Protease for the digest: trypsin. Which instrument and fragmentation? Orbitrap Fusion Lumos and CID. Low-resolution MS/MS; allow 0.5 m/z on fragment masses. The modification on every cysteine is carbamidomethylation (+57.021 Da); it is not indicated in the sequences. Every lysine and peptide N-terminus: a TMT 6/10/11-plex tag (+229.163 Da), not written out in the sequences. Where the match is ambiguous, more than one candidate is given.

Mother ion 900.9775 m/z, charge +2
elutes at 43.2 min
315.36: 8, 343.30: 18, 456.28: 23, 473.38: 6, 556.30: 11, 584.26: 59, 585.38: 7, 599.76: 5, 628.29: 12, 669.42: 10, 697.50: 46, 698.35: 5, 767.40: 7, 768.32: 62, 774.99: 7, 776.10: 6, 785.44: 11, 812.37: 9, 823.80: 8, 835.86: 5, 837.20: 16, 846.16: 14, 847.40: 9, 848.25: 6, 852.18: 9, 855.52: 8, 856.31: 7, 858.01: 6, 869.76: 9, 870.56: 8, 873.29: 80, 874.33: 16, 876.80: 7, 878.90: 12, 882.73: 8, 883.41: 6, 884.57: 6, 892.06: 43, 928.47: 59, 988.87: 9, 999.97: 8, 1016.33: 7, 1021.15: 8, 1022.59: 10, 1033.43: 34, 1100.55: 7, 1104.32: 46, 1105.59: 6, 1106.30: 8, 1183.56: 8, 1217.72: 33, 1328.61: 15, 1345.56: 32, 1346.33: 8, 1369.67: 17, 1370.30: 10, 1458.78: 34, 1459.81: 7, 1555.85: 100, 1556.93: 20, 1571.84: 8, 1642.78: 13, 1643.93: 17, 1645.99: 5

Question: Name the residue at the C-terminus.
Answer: It is arginine (R).

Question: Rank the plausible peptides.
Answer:
- LLQLACPGTGEADAR, 99%

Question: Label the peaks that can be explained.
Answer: 315.36 [a1+]; 343.30 [b1+]; 456.28 [b2+]; 556.30 [a3+]; 584.26 [b3+]; 585.38 [b3+ isotope]; 669.42 [a4+]; 697.50 [b4+]; 698.35 [b4+ isotope]; 768.32 [b5+]; 873.29 [y9+]; 874.33 [y9+ isotope]; 892.06 [p-H2O++]; 928.47 [b6+]; 1016.33 [y10-NH3+]; 1033.43 [y10+]; 1104.32 [y11+]; 1183.56 [b9+]; 1217.72 [y12+]; 1328.61 [y13-NH3+]; 1345.56 [y13+]; 1369.67 [b11+]; 1458.78 [y14+]; 1459.81 [y14+ isotope]; 1555.85 [b13+]; 1556.93 [b13+ isotope]

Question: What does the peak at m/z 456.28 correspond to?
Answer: You are looking at b2+ at m/z 456.28, which corresponds to the first 2 residues (LL), charge 1+.

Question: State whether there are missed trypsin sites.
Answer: Missed sites: 0.

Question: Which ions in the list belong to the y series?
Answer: y9, y10, y11, y12, y13 and y14.

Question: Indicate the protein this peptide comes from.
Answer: Glycolipid transfer protein domain-containing protein 2 (Gltpd2, Q8K0R6), residues 277 to 291.